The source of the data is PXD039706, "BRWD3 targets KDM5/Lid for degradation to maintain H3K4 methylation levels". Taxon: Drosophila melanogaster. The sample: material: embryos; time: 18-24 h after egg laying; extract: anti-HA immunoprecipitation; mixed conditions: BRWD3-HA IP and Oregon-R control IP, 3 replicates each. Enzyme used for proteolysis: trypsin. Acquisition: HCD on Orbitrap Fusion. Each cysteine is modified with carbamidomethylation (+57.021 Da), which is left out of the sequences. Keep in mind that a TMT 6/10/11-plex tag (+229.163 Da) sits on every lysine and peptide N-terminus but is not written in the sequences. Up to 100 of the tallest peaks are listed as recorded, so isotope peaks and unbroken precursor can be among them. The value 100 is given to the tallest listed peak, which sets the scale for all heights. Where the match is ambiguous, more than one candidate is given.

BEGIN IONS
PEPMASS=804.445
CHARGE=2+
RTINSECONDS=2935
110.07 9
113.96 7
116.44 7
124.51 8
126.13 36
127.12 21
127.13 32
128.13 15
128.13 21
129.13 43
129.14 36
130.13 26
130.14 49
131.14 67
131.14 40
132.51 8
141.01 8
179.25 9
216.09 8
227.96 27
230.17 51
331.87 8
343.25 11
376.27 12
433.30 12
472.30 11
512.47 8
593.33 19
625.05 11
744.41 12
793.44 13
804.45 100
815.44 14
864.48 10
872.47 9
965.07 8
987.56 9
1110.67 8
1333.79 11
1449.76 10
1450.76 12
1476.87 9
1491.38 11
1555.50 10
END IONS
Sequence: LEGNTATVCGK
Certainty: 99%
Mods: only the fixed ones | Monoisotopic mass: 1606.8754 Da | Matched intensity: 75% | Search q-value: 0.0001 | Taxon: Drosophila melanogaster | Neutral mass: 1606.875 Da
Peak identities:
376.27  y1
433.30  y2
593.33  y3
793.44  y5
864.48  y6
343.25  b1
472.30  b2
744.41  b5
815.44  b6
804.45  precursor 2+
230.17  intact tag
126.13  reporter ion
127.12  reporter ion
127.13  reporter ion
128.13  reporter ion
128.13  reporter ion
129.13  reporter ion
129.14  reporter ion
130.13  reporter ion
130.14  reporter ion
131.14  reporter ion
131.14  reporter ion